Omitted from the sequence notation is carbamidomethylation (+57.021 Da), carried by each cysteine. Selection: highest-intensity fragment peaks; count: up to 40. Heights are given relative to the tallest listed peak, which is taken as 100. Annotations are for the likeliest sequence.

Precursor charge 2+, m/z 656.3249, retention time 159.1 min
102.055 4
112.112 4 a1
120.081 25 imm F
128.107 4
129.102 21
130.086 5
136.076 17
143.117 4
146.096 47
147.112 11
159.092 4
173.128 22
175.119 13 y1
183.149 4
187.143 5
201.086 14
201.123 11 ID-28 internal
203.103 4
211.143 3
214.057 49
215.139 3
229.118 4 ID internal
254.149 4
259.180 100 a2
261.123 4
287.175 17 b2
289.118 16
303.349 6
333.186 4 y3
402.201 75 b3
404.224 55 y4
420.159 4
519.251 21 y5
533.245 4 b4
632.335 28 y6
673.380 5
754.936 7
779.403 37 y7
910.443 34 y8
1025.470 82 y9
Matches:
1. (+26.02)-LFDMFIDAGTR 85%
2. something else 15%
Bond coverage: 8 of 10 | Observed mass: 1310.635 Da | Residues whose order the peaks leave open: L1-F2, G9-T10

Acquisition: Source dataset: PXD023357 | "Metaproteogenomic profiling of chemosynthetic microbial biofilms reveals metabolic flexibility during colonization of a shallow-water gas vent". The sample: organism: microbial mat metagenome (Epsilon- and Gammaproteobacteria); material: filamentous microbial biofilm; setting: shallow-water marine gas vent, about 3 m depth; extract: total protein, Laemmli buffer and urea, in-gel trypsin digest; method: label-free nanoLC-MS/MS, C18, Q Exactive HF, data-dependent acquisition. The sample was digested using trypsin.